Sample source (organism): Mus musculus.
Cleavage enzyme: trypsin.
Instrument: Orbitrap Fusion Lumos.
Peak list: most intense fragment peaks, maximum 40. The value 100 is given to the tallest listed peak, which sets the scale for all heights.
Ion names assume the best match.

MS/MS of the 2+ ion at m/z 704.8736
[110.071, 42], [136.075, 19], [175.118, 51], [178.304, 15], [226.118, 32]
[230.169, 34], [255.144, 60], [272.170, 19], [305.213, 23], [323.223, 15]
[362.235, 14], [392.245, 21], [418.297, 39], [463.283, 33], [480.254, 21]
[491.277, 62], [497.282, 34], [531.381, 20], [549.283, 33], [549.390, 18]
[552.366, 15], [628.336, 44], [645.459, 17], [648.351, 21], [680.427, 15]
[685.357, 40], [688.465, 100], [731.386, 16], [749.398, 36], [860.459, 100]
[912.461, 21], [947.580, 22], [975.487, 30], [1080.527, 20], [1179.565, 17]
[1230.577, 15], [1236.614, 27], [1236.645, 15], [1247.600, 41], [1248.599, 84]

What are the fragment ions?
175.118 [y1]; 272.170 [y2]; 497.282 [y4]; 860.459 [y7]; 975.487 [y8]; 549.283 [b2]; 648.351 [b3]; 749.398 [b4]; 912.461 [b5]; 255.144 [y2-NH3]; 480.254 [y4-NH3]; 731.386 [b4-H2O]; 136.075 [imm(Y)]; 305.213 [whole tag]

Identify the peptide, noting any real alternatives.
* (+304.21)-EDVTYPQPR (99%)

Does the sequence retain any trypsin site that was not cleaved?
Zero.

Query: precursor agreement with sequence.
Calculated m/z 704.8732 implies an error of +0.5 ppm.

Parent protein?
Alpha-ketoglutarate-dependent dioxygenase alkB homolog 3 (Alkbh3, Q8K1E6), residues 123 to 131.

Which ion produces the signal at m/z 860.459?
The peak at m/z 860.459 is the ion y7, which here means the last 7 residues (VTYPQPR), charge 1+.